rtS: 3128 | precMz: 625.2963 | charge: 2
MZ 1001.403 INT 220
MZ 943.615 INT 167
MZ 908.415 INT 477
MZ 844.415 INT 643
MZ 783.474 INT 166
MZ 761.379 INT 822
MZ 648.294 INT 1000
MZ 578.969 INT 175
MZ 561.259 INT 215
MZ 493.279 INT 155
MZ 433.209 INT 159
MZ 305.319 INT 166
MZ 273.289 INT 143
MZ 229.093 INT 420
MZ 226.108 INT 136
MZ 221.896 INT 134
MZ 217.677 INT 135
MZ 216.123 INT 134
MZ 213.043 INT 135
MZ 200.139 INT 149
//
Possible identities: {"GGNIM(ox)ISQEER": "99%"}
Modified residues: oxidation on M5
Precursor mass error: +1.0 ppm
Backbone bonds with an ion: 6 of 10
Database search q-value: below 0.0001
Protein match: UPF0251 protein CT1277 (CT1277, Q8KCY0)
Residues: 91-101
Taxon: Chlorobaculum tepidum
Measured neutral mass: 1248.578 Da
Residues whose order the peaks leave open: G1-N3, E9-R11
Annotation: 229.09 (b_3), 433.21 (y_3), 561.26 (y_4), 648.29 (y_5), 761.38 (y_6), 844.42 (y_7-CH4SO), 908.42 (y_7)

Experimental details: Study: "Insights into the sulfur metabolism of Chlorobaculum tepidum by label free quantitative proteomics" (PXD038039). Sampled organism(s): Chlorobaculum tepidum TLS. Protease used: trypsin. Ion dissociation was performed by HCD.